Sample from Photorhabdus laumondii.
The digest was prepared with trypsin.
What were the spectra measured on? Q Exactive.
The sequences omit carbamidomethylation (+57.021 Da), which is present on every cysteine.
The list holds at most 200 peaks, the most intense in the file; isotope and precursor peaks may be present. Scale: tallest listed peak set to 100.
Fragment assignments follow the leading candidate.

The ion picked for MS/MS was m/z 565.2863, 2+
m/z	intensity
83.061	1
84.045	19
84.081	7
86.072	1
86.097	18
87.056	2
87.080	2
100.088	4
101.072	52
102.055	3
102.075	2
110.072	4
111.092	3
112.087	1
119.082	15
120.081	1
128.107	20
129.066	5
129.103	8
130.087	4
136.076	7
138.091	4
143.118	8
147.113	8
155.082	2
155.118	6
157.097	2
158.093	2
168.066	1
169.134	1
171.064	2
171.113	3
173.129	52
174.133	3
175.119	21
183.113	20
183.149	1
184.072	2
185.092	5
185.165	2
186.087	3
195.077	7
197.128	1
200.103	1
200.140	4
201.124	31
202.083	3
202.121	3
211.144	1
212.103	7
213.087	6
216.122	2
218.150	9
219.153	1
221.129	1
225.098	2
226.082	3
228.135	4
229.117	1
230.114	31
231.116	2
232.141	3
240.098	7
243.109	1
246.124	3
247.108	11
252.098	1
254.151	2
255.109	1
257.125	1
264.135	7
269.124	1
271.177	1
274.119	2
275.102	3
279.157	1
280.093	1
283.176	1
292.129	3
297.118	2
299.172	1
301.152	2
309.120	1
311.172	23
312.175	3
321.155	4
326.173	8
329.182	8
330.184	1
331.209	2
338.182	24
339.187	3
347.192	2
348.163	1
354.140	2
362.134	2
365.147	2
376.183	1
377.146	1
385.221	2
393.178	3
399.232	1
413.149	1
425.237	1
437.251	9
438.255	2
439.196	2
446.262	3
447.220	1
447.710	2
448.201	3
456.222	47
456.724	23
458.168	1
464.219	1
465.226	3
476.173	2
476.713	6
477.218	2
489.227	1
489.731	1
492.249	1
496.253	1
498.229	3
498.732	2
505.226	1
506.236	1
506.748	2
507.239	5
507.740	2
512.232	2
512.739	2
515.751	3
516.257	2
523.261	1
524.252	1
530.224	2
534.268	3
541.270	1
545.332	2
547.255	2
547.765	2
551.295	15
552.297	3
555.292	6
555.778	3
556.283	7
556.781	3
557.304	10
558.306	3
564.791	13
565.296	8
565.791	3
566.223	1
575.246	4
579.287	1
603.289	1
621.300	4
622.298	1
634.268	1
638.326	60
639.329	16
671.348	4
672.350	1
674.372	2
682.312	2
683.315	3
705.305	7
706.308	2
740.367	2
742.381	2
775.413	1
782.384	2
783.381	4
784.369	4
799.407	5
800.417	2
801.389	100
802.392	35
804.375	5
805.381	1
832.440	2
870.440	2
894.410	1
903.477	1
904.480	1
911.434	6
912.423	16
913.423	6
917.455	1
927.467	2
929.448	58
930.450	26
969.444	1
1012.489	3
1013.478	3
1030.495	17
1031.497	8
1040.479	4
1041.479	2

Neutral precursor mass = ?
With 1.00728 as the proton mass, (m/z − 1.00728) × 2 = 1128.558 Da.

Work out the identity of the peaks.
y_1 at 175.119 | y_2 at 338.182 | y_3 at 437.251 | y_4 at 551.295 | y_5 at 638.326 | y_6 at 801.389 | y_7 at 929.448 | y_7 2+ at 465.226 | y_8 at 1030.495 | y_8 2+ at 515.751 | b_2 at 201.124 | b_3 at 329.182 | b_4 at 492.249 | y_1-NH3 at 158.093 | y_2-NH3 at 321.155 | y_4-NH3 at 534.268 | y_5-NH3 at 621.300 | y_6-H2O at 783.381 | y_6-NH3 at 784.369 | y_7-H2O at 911.434 | y_7-NH3 at 912.423 | y_7-H2O 2+ at 456.222 | y_8-H2O at 1012.489 | y_8-NH3 at 1013.478 | y_8-H2O 2+ at 506.748 | y_8-NH3 2+ at 507.239 | b_2-H2O at 183.113 | b_3-H2O at 311.172 | a_2 at 173.129 | p-H2O 2+ at 556.283 | internal-SN-H2O at 184.072 | internal-SN at 202.083 | internal-TQ-CO at 202.121 | internal-TQ-H2O at 212.103 | internal-TQ at 230.114 | internal-QY-CO at 264.135 | internal-QY at 292.129 | internal-SNV at 301.152 | internal-YSN at 365.147 | internal-TQY at 393.178 | internal-YSNV at 464.219 | imm(Q-NH3) at 84.045 | imm(N) at 87.056 | imm(Q) at 101.072 | imm(R-NH3) at 112.087 | imm(Y) at 136.076 | imm(Q) isotope at 102.075 | a_2 isotope at 174.133 | internal-TQ isotope at 231.116 | b_3-H2O isotope at 312.175 | b_3 isotope at 330.184 | y_2 isotope at 339.187 | y_3 isotope at 438.255 | y_7-H2O 2+ isotope at 456.724 | y_8-NH3 2+ isotope at 507.740 | y_8 2+ isotope at 516.257 | y_4 isotope at 552.297 | p-H2O 2+ isotope at 556.781 | y_5-NH3 isotope at 622.298 | y_5 isotope at 639.329 | y_6 isotope at 802.392 | y_7-NH3 isotope at 913.423 | y_7 isotope at 930.450 | y_8 isotope at 1031.497

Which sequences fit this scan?
VTQYSNVYR
Confidence in the match: almost certain, 99%
Other contenders: n/a

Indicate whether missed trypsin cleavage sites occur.
Missed cleavages: none.